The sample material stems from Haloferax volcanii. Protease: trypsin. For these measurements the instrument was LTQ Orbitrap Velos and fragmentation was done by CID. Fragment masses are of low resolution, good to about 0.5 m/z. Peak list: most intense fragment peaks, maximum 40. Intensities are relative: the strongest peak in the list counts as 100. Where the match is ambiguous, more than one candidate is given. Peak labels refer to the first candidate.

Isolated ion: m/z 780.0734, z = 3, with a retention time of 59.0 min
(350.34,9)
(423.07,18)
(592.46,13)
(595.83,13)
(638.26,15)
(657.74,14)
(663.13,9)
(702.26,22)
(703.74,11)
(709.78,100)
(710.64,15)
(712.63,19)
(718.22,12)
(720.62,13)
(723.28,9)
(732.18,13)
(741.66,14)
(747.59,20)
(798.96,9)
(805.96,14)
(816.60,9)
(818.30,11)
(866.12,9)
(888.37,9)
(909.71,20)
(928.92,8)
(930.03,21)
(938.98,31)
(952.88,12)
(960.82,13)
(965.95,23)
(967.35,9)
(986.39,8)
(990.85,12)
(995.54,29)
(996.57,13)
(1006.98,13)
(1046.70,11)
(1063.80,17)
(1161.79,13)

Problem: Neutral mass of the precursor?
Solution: Evaluating 3 × (m/z − 1.00728) gives 2337.198 Da.

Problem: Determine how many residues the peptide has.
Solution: Peptide length = 21 residues.

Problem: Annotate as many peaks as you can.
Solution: b3 350.34; y7²⁺ 423.07; b5 592.46; y13²⁺ 702.26; y19³⁺ 709.78; b6 720.62; b15²⁺ 816.60; b18²⁺ 965.95; y9 1046.70; y19²⁺ 1063.80; y10 1161.79

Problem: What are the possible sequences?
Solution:
* VIHIEKSEGALDSDHINAVYK [very high]

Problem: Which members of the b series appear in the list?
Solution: b3, b5, b6, b15 and b18.

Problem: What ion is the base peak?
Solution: The signal at m/z 709.78 corresponds to y19³⁺, namely the last 19 residues (HIEKSEGALDSDHINAVYK), charge 3+.

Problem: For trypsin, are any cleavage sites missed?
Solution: n = 1; after K6.

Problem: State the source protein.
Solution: AbrB/MazE/SpoVT family DNA-binding domain-containing protein (FQA18_03420, A0A558GDY4), residues 84 to 104.